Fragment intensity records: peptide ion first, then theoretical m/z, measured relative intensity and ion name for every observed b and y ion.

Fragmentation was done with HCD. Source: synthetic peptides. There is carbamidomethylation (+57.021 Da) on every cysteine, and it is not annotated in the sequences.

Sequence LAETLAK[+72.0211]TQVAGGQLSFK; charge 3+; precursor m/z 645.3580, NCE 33
<pre>
147.113, 141 (y1)
185.128, 350 (b2)
294.181, 89 (y2)
314.171, 101 (b3)
381.213, 208 (y3)
400.232, 53 (b7 2+)
404.222, 26 (y8 2+)
415.219, 131 (b4)
450.755, 27 (b8 2+)
494.297, 107 (y4)
528.303, 124 (b5)
599.340, 139 (b6)
622.356, 32 (y5)
668.367, 45 (y12 2+)
679.377, 162 (y6)
736.399, 756 (y7)
799.456, 113 (b7)
807.436, 999 (y8)
900.504, 36 (b8)
906.504, 405 (y9)
1028.562, 35 (b9)
1034.563, 113 (y10)
1135.611, 184 (y11)
1406.764, 23 (y13)
</pre>

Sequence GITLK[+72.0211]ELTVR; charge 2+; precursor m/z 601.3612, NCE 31
<pre>
171.113, 468 (b2)
175.119, 571 (y1)
272.160, 320 (b3)
274.187, 76 (y2)
375.235, 420 (y3)
385.245, 80 (b4)
409.243, 156 (y6 2+)
465.785, 58 (y7 2+)
488.319, 112 (y4)
516.308, 65 (y8 2+)
617.362, 511 (y5)
714.403, 5 (b6)
817.478, 999 (y6)
928.535, 13 (b8)
930.562, 361 (y7)
1031.609, 261 (y8)
</pre>

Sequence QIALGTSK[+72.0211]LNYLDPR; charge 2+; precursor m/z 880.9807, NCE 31
<pre>
175.119, 182 (y1)
242.150, 122 (b2)
272.172, 999 (y2)
313.187, 114 (b3)
387.199, 38 (y3)
426.271, 21 (b4)
500.283, 6 (y4)
584.340, 8 (b6)
631.343, 22 (b11 2+)
663.346, 22 (y5)
668.349, 12 (y11 2+)
724.891, 5 (y12 2+)
745.398, 3 (b13 2+)
760.409, 25 (y13 2+)
777.389, 35 (y6)
816.951, 5 (y14 2+)
871.488, 5 (b8)
890.473, 55 (y7)
1090.589, 22 (y8)
1177.621, 27 (y9)
1278.669, 41 (y10)
1335.690, 100 (y11)
1374.763, 4 (b12)
1448.774, 10 (y12)
1519.812, 49 (y13)
</pre>

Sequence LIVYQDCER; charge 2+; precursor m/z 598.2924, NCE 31
<pre>
175.119, 329 (y1)
227.175, 730 (b2)
290.113, 6 (y4 2+)
304.162, 40 (y2)
326.244, 93 (b3)
354.142, 23 (y5 2+)
435.674, 72 (y6 2+)
464.192, 121 (y3)
579.219, 170 (y4)
617.366, 9 (b5)
707.278, 330 (y5)
870.341, 757 (y6)
969.409, 999 (y7)
1082.494, 67 (y8)
</pre>

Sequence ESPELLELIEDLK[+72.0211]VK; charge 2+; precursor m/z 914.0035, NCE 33
<pre>
147.113, 201 (y1)
246.181, 185 (y2)
314.135, 318 (b3)
443.177, 348 (b4)
446.297, 398 (y3)
556.261, 290 (b5)
559.381, 417 (y4)
674.408, 359 (y5)
803.451, 813 (y6)
916.535, 855 (y7)
1029.619, 713 (y8)
1158.662, 971 (y9)
1271.746, 999 (y10)
1384.830, 369 (y11)
</pre>

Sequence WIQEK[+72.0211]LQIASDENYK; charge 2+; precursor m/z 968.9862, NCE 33
<pre>
147.113, 322 (y1)
300.171, 458 (b2)
310.176, 191 (y2)
424.219, 342 (y3)
428.229, 332 (b3)
553.262, 294 (y4)
557.272, 263 (b4)
668.289, 260 (y5)
755.321, 566 (y6)
826.358, 999 (y7)
875.947, 150 (y14 2+)
939.442, 764 (y8)
1067.500, 424 (y9)
1180.584, 621 (y10)
1380.701, 459 (y11)
1509.743, 258 (y12)
</pre>

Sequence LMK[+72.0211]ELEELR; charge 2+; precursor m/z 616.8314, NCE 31
<pre>
175.119, 361 (y1)
245.132, 196 (b2)
288.203, 371 (y2)
417.246, 211 (y3)
445.248, 256 (b3)
494.769, 280 (y7 2+)
529.776, 7 (b8 2+)
546.288, 304 (y4)
560.289, 173 (y8 2+)
574.291, 109 (b4)
659.372, 692 (y5)
687.375, 9 (b5)
788.415, 999 (y6)
816.417, 12 (b6)
988.531, 996 (y7)
1058.544, 11 (b8)
1119.571, 120 (y8)
</pre>

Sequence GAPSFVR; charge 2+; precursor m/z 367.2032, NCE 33
<pre>
129.066, 72 (b2)
175.119, 218 (y1)
226.119, 4 (b3)
274.187, 63 (y2)
303.174, 119 (y5 2+)
421.256, 244 (y3)
508.288, 999 (y4)
605.341, 280 (y5)
</pre>

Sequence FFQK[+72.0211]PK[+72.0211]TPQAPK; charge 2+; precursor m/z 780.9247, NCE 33
<pre>
147.113, 77 (y1)
244.166, 149 (y2)
295.144, 168 (b2)
315.203, 93 (y3)
423.203, 184 (b3)
469.769, 109 (y8 2+)
540.314, 420 (y5)
569.827, 31 (y9 2+)
623.319, 93 (b4)
641.362, 143 (y6)
841.478, 67 (y7)
938.531, 999 (y8)
1138.647, 167 (y9)
1266.705, 35 (y10)
</pre>

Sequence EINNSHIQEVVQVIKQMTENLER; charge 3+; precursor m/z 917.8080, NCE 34
<pre>
175.119, 668 (y1)
304.162, 150 (y2)
533.252, 361 (b9 2+)
582.786, 386 (b10 2+)
632.320, 156 (b11 2+)
695.311, 302 (b6)
696.349, 186 (b12 2+)
808.395, 360 (b7)
936.453, 261 (b8)
1065.496, 642 (b9)
1148.573, 999 (y9)
1164.564, 738 (b10)
1261.657, 687 (y10)
1263.633, 604 (b11)
1360.725, 282 (y11)
1391.691, 219 (b12)
1488.784, 164 (y12)
1490.760, 205 (b13)
</pre>

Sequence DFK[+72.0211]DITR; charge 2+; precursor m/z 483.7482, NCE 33
<pre>
175.119, 245 (y1)
263.103, 43 (b2)
276.167, 157 (y2)
352.701, 131 (y5 2+)
389.251, 357 (y3)
426.235, 47 (y6 2+)
463.219, 115 (b3)
504.278, 927 (y4)
578.246, 14 (b4)
704.394, 999 (y5)
851.462, 21 (y6)
</pre>

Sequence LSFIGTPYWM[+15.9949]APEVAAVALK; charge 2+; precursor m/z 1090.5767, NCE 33
<pre>
147.113, 376 (y1)
201.123, 355 (b2)
260.197, 285 (y2)
331.234, 192 (y3)
348.192, 224 (b3)
430.302, 286 (y4)
501.340, 201 (y5)
572.377, 270 (y6)
897.540, 999 (y9)
968.578, 639 (y10)
1115.613, 341 (y11)
1301.692, 270 (y12)
1561.808, 615 (y14)
</pre>

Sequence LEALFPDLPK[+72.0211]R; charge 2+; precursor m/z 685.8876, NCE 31
<pre>
175.119, 569 (y1)
243.134, 999 (b2)
314.171, 623 (b3)
375.235, 27 (y2)
399.229, 238 (y6 2+)
427.255, 82 (b4)
472.288, 125 (y3)
472.764, 14 (y7 2+)
529.306, 76 (y8 2+)
574.324, 251 (b5)
585.372, 426 (y4)
700.399, 101 (y5)
797.452, 843 (y6)
944.520, 296 (y7)
996.540, 12 (b9)
1057.604, 75 (y8)
1196.656, 10 (b10)
</pre>